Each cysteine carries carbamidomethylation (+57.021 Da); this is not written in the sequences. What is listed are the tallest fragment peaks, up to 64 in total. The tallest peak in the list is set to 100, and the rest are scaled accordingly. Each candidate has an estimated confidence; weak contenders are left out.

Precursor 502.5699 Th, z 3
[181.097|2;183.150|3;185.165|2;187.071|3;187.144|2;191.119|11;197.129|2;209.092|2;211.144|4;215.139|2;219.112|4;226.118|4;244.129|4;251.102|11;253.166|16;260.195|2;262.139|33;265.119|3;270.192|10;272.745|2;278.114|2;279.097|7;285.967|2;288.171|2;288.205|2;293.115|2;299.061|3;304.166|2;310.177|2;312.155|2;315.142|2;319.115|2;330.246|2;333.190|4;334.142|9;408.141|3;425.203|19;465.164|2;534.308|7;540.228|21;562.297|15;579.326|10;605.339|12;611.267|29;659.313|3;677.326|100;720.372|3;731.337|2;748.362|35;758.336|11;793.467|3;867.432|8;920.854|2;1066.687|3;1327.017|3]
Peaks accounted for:
187.071	int DA
191.119	int AF-CO
219.112	int AF
244.129	y2-H2O
251.102	int DY-CO
253.166	b2-NH3
262.139	y2
265.119	int YE-CO
270.192	b2
279.097	int DY
293.115	int YE
334.142	int DAF
408.141	int YED
425.203	y3
465.164	int ADYD
540.228	y4
562.297	b4
611.267	y5
659.313	b5-H2O
677.326	b5
720.372	a6
731.337	b6-NH3
748.362	b6
758.336	y6
Proposed sequence: LRYEDAFADYDK
Certainty: near certain, 99%
Not ruled out: none
PTMs: none
Molecular formula: C68H96N16O23
Monoisotopic mass: 1504.6834 Da
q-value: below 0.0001
Protein: EF-hand domain-containing protein (LMXM_11_0810, E9ANM5)
Location: 278-289
Taxon: Leishmania mexicana
Precursor neutral mass: 1504.688 Da
Residues the ladder does not order: L1-R2, Y3-E4, D11-K12

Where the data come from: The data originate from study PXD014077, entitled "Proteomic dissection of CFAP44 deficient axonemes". Biological source: Leishmania mexicana MHOM/GT/2001/U1103. Sample details: strain: MHOM/GT/2001/U1103 Cas9 T7; material: flagellar skeletons (axonemes) of promastigotes; genotype: parental (Cas9 T7); extract: detergent- and salt-insoluble flagellar skeleton fraction. Protein cleavage by trypsin. For these measurements the instrument was Q Exactive and fragmentation was done by HCD.